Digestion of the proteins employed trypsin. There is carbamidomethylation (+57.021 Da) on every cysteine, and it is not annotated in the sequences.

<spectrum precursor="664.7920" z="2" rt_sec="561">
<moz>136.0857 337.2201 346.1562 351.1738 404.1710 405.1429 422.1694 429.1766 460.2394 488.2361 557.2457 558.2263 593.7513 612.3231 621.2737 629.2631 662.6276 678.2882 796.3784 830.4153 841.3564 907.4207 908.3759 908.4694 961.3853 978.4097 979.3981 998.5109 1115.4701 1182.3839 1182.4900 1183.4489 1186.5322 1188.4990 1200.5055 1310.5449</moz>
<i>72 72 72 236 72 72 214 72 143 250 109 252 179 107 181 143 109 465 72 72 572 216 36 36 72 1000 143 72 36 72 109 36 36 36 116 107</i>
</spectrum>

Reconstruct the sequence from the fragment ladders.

For precursor m/z 664.7920 and charge 2+: neutral mass 1327.569 Da.

Here is the y series, read from the C-terminus and starting from water plus a proton (19.018):
y(n) 422.1694: +403.1516 = residues not identified by this step
y(n) 621.2737: +199.1043 = a mass that would fit A + Q
y(n) 678.2882: +57.0145 = G
y(n) 841.3564: +163.0682 = Y
y(n) 978.4097: +137.0533 = H
y(n) 1115.4701: +137.0604 = H
MH+ minus the last y ion: 213.11 = a mass that would fit G + R, or N + V

Stepping through the b ions from the N-terminus, beginning from a proton (1.007):
b(n) 351.1738: +350.1665 = residues not identified by this step
b(n) 488.2361: +137.0623 = H
b(n) 907.4207: +419.1846 = residues not identified by this step
b(n) 1182.4900: +275.0693 = a mass that would fit C(+57.02) + D
Whole peptide (MH+, less water) minus the last b ion: 128.08 = K

The steps fix {213.11}HHYG{199.1043}{275.0693}K, where a mass stands for residues that they leave open.

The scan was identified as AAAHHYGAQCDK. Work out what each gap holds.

213.11 Da is AAA, whose residues add up to 213.111.
199.1043 Da is AQ, whose residues add up to 199.096.
275.0693 Da is C[Carbamidomethyl]D, whose residues add up to 275.058.
Its calculated mass is 1327.573 Da, and the precursor gives 1327.569.

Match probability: 0.99
Fragment matches: 351.17 is b4 | 404.17 is y3-H2O | 405.14 is y3-NH3 | 422.17 is y3 | 460.24 is a5 | 488.24 is b5 | 558.23 is y9^2+ | 593.75 is y10^2+ | 621.27 is y5 | 629.26 is y11^2+ | 678.29 is y6 | 841.36 is y7 | 907.42 is b9 | 961.39 is y8-NH3 | 978.41 is y8 | 979.40 is y8 isotope | 1115.47 is y9 | 1182.49 is b11 | 1186.53 is y10